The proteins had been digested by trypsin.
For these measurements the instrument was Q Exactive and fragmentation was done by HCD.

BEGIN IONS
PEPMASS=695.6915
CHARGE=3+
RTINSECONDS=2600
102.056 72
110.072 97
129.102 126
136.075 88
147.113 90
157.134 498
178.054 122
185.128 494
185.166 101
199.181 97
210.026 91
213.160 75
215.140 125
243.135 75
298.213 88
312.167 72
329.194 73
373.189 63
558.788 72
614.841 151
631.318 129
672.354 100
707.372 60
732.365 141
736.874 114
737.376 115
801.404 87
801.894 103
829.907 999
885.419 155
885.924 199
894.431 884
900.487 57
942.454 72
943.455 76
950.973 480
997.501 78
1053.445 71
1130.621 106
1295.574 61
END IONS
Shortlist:
1) ALLEGEEDRLNLTSQSPGR [0.50]
2) ALIEGEEDRLNLTSQSPGR [0.50]
Ions assigned for the leading candidate: y3 329.194, y6 631.318, y7 732.365, y11^2+ 614.841, y12^2+ 672.354, y13^2+ 736.874, y14^2+ 801.404, y15^2+ 829.907, y16^2+ 894.431, y17^2+ 950.973, b2 185.128, b3 298.213, y3-NH3 312.167, y16-H2O^2+ 885.419, y16-NH3^2+ 885.924, a2 157.134, internal LT 215.140, internal LE 243.135, E immonium 102.056, y13^2+ M+1 737.376